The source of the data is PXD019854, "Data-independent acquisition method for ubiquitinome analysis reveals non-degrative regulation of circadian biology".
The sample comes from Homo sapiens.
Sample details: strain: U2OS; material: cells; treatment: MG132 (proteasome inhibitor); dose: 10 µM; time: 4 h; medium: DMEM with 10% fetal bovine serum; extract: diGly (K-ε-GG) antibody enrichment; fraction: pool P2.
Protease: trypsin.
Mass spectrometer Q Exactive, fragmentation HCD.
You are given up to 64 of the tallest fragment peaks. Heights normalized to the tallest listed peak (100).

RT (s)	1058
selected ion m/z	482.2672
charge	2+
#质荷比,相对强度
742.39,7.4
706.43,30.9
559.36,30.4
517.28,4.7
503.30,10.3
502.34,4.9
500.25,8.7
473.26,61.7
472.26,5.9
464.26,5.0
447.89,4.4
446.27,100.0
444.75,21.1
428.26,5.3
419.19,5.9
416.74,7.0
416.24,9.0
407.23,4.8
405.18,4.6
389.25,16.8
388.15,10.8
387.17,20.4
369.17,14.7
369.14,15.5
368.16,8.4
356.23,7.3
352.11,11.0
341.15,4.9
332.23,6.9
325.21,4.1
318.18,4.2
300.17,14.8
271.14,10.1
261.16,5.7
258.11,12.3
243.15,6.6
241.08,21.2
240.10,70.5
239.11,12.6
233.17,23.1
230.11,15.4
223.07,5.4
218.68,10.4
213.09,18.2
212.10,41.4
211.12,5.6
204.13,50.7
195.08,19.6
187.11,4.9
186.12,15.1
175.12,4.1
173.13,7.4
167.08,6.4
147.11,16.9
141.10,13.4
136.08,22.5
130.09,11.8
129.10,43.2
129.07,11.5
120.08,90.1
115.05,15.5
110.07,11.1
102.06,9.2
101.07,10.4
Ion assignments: a1 101.07, immonium E 102.06, immonium F 120.08, y1-18 129.10, y1-17 130.09, y1 147.11, y2-18 186.12, y2-17 187.11, y2 204.13, a2 230.11, internal FI-28 233.17, b2-18 240.10, b2-17 241.08, b2 258.11, internal FI 261.16, internal K[GG]G 300.17, internal IK[GG] 356.23, b3-18 387.17, b3-17 388.15, b3 405.18, y3-18 428.26, y3 446.27, prec-18^2 473.26, b4-18 500.25, internal FIK[GG] 503.30, y4 559.36, y5 706.43, b5-18 742.39
ID: QEFIK[GG]GK
Confidence: 99%
Not ruled out: none close
Mods: a diglycine remnant of ubiquitin on K5
Elemental formula: C43H70N12O13
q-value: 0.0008